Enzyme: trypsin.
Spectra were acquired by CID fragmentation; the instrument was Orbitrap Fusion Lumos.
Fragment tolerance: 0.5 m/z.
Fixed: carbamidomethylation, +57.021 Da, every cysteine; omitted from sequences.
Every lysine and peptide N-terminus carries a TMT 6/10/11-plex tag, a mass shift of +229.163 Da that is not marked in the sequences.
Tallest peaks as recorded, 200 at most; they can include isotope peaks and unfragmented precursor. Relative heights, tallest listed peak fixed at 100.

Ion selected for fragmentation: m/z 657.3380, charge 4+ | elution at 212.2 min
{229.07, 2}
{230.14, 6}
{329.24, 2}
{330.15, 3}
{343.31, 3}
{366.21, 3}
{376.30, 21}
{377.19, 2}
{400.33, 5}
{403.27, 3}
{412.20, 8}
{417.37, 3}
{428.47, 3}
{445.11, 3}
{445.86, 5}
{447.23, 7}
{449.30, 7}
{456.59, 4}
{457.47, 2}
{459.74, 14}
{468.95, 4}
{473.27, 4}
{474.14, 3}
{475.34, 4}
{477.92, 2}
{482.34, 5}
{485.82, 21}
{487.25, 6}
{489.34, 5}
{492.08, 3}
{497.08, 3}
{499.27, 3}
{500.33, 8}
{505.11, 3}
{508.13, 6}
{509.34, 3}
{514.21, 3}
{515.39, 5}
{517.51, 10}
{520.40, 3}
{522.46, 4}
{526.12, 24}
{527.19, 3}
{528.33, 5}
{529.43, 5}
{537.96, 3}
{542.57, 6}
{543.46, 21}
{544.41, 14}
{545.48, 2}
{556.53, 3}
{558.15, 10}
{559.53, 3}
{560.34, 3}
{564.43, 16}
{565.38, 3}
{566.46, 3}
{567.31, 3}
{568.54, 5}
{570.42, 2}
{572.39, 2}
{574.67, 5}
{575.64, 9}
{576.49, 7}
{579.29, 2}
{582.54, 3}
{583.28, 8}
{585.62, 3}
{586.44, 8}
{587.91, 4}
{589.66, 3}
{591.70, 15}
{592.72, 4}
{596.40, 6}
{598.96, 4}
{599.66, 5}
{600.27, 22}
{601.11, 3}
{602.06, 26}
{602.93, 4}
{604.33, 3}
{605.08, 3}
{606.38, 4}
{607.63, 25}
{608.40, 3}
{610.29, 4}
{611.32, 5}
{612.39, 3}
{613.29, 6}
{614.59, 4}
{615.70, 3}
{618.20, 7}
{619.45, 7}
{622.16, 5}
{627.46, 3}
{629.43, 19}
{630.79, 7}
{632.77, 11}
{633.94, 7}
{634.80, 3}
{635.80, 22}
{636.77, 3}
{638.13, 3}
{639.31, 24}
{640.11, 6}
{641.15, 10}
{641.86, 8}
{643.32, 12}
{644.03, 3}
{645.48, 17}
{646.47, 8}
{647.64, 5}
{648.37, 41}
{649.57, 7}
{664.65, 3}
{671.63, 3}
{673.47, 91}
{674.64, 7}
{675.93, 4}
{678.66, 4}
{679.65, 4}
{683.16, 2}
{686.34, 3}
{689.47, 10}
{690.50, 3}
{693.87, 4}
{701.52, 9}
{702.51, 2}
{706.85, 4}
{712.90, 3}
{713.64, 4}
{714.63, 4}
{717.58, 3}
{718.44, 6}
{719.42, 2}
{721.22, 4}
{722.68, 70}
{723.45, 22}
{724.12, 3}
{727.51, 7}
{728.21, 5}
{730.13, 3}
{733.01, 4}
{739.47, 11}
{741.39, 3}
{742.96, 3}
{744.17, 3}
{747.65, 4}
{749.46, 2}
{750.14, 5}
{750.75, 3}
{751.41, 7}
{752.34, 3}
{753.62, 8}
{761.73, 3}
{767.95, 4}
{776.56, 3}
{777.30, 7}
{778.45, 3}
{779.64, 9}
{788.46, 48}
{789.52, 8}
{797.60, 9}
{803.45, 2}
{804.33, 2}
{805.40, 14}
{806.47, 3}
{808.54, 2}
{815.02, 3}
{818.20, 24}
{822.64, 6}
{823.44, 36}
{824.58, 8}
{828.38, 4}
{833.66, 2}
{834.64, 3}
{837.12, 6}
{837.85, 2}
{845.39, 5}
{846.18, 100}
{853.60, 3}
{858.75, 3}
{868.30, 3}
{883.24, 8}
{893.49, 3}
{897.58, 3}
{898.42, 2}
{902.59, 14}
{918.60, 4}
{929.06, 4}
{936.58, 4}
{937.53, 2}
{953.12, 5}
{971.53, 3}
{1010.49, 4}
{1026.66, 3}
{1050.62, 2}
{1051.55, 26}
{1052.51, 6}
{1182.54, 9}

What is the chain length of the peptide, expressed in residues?
Its length is 17 residues.

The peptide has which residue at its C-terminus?
That is arginine (R).

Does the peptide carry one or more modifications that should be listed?
No.

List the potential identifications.
YDVDTLDMVFLDHWKDR
Estimated probability: 99%

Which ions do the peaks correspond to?
543.46 y6^2+, 607.63 b3, 629.43 y3-H2O, 673.47 y8^2+, 722.68 b4 or y9^2+, 788.46 y10^2+, 823.44 b5, 824.58 b5 isotope, 833.66 y4, 846.18 y11^2+, 902.59 y12^2+, 936.58 b6, 937.53 b6 isotope, 1051.55 b7, 1052.51 b7 isotope, 1182.54 b8

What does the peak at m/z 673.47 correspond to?
Peak m/z 673.47 -> y8^2+: the last 8 residues (FLDHWKDR), charge 2+.

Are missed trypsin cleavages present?
It contains 1, located after K15.